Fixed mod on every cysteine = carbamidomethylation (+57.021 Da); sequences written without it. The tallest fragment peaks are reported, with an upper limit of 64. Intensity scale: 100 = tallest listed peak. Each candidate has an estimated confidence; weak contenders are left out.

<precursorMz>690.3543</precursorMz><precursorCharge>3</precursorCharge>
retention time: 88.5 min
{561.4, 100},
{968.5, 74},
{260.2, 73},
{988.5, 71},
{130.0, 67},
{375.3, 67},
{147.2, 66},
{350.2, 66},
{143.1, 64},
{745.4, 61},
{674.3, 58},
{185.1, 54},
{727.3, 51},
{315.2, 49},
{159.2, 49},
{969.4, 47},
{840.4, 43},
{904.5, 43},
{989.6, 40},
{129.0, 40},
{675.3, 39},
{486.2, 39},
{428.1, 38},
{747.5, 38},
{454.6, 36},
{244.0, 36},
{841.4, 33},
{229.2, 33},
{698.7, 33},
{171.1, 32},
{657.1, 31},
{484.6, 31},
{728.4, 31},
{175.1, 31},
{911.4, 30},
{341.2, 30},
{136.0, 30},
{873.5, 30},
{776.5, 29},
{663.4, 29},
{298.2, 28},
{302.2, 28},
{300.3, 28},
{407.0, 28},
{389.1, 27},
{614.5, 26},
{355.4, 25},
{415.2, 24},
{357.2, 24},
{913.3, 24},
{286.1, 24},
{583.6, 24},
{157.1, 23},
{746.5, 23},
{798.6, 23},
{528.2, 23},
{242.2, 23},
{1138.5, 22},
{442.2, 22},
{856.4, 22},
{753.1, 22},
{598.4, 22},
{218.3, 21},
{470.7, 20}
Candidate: GGGIHM[Oxidation]SALAGIDQALWDLK (0.99)
Modified residues: oxidation on M6
Chemical formula: C91H145N25O28S
Theoretical neutral mass: 2068.0412 Da
Intensity explained: 42%
Bonds covered: 12 of 19
From protein: Mandelate racemase/muconate lactonizing protein (Galactonate dehydratase) (MSMEI_6017, I7GG66)
Taxon: Mycolicibacterium smegmatis
Measured neutral mass: 2068.041 Da
Residues the ladder does not order: G1-A8
Annotated peaks:
{561.4, 100} [y4],
{968.5, 74} [b11],
{260.2, 73} [y2],
{988.5, 71} [y8],
{130.0, 67} [?],
{375.3, 67} [y3],
{147.2, 66} [y1],
{350.2, 66} [?],
{143.1, 64} [?],
{745.4, 61} [y6],
{674.3, 58} [y5],
{185.1, 54} [?],
{727.3, 51} [b8],
{315.2, 49} [?],
{159.2, 49} [imm. W],
{969.4, 47} [b11 iso1],
{840.4, 43} [b9],
{904.5, 43} [?],
{989.6, 40} [y8 iso1],
{129.0, 40} [?],
{675.3, 39} [?],
{486.2, 39} [?],
{428.1, 38} [?],
{747.5, 38} [?],
{454.6, 36} [?],
{244.0, 36} [?],
{841.4, 33} [?],
{229.2, 33} [?],
{698.7, 33} [?],
{171.1, 32} [?],
{657.1, 31} [?],
{484.6, 31} [b11²⁺],
{728.4, 31} [b8 iso1],
{175.1, 31} [?],
{911.4, 30} [b10],
{341.2, 30} [?],
{136.0, 30} [?],
{873.5, 30} [y7],
{776.5, 29} [?],
{663.4, 29} [?],
{298.2, 28} [?],
{302.2, 28} [?],
{300.3, 28} [?],
{407.0, 28} [?],
{389.1, 27} [?],
{614.5, 26} [?],
{355.4, 25} [?],
{415.2, 24} [?],
{357.2, 24} [y3-H2O],
{913.3, 24} [?],
{286.1, 24} [?],
{583.6, 24} [?],
{157.1, 23} [?],
{746.5, 23} [y6 iso1],
{798.6, 23} [?],
{528.2, 23} [?],
{242.2, 23} [y2-H2O],
{1138.5, 22} [?],
{442.2, 22} [?],
{856.4, 22} [y7-NH3],
{753.1, 22} [?],
{598.4, 22} [?],
{218.3, 21} [?],
{470.7, 20} [?]

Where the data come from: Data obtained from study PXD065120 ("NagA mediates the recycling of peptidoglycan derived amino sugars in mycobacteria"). Taxonomy: Mycolicibacterium smegmatis. Sample details: material: whole cells; medium: Middlebrook 7H9; time: mid-exponential phase (OD600 0.8); genotype: nagA deletion mutant. Protease for the digest: trypsin. Acquired on Orbitrap Fusion. MS2 resolution: low (0.5 m/z tolerance).